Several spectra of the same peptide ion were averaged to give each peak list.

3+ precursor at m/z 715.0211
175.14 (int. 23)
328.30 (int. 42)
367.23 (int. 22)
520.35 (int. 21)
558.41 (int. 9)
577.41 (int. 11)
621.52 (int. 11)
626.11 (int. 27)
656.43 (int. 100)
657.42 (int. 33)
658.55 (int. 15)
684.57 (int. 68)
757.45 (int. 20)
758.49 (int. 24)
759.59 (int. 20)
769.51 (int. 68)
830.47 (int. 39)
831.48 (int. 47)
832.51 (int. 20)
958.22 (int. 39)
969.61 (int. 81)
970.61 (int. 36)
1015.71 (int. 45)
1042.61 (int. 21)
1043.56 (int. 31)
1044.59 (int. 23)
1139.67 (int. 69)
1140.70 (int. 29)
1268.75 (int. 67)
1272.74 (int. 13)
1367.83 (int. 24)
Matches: {"IDGPDDYVEGLSLLHLAC(cam)R": "99%"}
Elemental formula: C93H147N25O31S
Theoretical neutral mass: 2142.0416 Da
Matched intensity: 67%
Bonds covered: 9 of 18
Residues whose order the peaks leave open: G3-Y7, G10-L11, S12-L13, H15-C18
Peak identities:
175.14  y(1)
626.11  y(11)-H2O++
656.43  y(5)
657.42  y(5) 13C
684.57  y(12)++
758.49  b(7)-H2O
769.51  y(6)
958.22  y(17)++
969.61  y(8)
970.61  y(8) 13C
1015.71  y(18)++
1139.67  y(10)
1140.70  y(10) 13C
1268.75  y(11)
1367.83  y(12)

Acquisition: Sample origin: Zea mays. The fragments were produced by HCD. Fragment masses are of low resolution, good to about 0.5 m/z.